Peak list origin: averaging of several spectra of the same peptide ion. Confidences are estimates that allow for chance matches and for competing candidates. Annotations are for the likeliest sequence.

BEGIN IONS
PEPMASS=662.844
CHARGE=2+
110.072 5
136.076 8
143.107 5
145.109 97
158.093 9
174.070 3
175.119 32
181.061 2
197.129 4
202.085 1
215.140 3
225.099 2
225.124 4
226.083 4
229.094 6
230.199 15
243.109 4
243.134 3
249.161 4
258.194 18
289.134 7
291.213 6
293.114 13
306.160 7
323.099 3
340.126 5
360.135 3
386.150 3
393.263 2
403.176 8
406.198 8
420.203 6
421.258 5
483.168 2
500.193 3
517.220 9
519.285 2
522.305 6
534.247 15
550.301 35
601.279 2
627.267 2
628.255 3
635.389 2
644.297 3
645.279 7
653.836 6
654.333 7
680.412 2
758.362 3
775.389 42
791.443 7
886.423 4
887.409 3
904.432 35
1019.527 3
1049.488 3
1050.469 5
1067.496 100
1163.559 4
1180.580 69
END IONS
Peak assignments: 175.12 y1+ +R | 306.16 y2+ +M | 420.20 y3+ +N | 534.25 y4+ +N | 775.39 y6+ +LQ | 904.43 y7+ +E | 1067.50 y8+ +Y | 258.19 b1+ +[+144.1021]-I | 421.26 b2+ +Y | 550.30 b3+ +E | 791.44 b5+ +LQ | 1019.53 b7+ +NN | 158.09 y1-NH3+ | 289.13 y2-NH3+ | 403.18 y3-NH3+ | 517.22 y4-NH3+ | 645.28 y5-NH3+ | 758.36 y6-NH3+ | 886.42 y7-H2O+ | 887.41 y7-NH3+ | 1049.49 y8-H2O+ | 1050.47 y8-NH3+ | 230.20 a1+ | 393.26 a2+ | 522.31 a3+ | 653.84 prec-H2O++ | 654.33 prec-NH3++ | 215.14 EL-CO internal | 225.12 EL-H2O internal | 229.09 NN internal | 243.11 QN internal | 243.13 EL internal | 293.11 YE internal | 360.14 NNM internal | 406.20 YEL internal | 136.08 immonium Y | 145.11 cleaved tag
What it could be:
#1 [+144.1021]-IYELQNNMR (99%)
PTMs: an iTRAQ 4-plex tag on the N-terminus; Explained intensity: 80%

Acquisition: Material from Plasmodium falciparum was analysed. Fragmentation = HCD.